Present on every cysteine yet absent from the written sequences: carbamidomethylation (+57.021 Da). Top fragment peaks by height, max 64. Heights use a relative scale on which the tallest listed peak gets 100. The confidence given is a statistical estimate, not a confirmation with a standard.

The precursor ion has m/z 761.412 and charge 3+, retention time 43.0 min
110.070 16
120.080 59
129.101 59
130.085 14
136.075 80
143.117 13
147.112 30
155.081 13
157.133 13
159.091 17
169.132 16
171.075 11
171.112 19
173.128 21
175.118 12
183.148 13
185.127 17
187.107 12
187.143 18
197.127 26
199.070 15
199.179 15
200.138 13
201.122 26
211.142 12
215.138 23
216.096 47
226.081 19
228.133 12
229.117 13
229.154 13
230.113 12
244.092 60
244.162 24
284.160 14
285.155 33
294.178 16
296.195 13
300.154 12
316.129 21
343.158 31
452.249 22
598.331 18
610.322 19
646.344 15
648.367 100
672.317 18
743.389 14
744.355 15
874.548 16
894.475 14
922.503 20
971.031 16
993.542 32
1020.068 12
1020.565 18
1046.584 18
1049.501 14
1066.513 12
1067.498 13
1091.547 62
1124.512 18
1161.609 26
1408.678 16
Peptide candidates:
  NEVVRPINAQDGDLLPVSAFK	near certain
Molecular formula: C101H164N28O32 | Monoisotopic mass: 2281.2066 Da | Share of listed intensity explained: 45% | Peptide ends: one end was not made by the enzyme | Order taken from the database: N1-E2, V4-R5, P6-N8, G12-D13, P16-V17, S18-A19
Fragment annotation: imm F = 120.080 | y1-H2O = 129.101 | y1-NH3 = 130.085 | y1 = 147.112 | a2 = 216.096 | b2-H2O = 226.081 | b2 = 244.092 | internal PVS = 284.160 | y2 = 294.178 | b3 = 343.158 | y4 = 452.249 | b5 = 598.331 | y6 = 648.367 | y8 = 874.548 | b8 = 922.503 | b9 = 993.542 | y19(2+) = 1020.068 | y19(2+) isotope = 1020.565 | y10 = 1046.584 | y11 = 1161.609 | b13 = 1408.678

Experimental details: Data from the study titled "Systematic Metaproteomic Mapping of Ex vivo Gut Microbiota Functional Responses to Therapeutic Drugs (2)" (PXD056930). Ex vivo fecal microbiota cultured with drugs; proteins trypsin-digested; label-free nanoLC-MS/MS on C18 tip column, 1 h gradient, Orbitrap Exploris 480, DDA top-15 HCD. The sample: organism: human gut metagenome; material: feces (ex vivo cultured gut microbiota). The peptides result from digestion with trypsin. The instrument in this experiment was Orbitrap Exploris 480; ions were fragmented by HCD.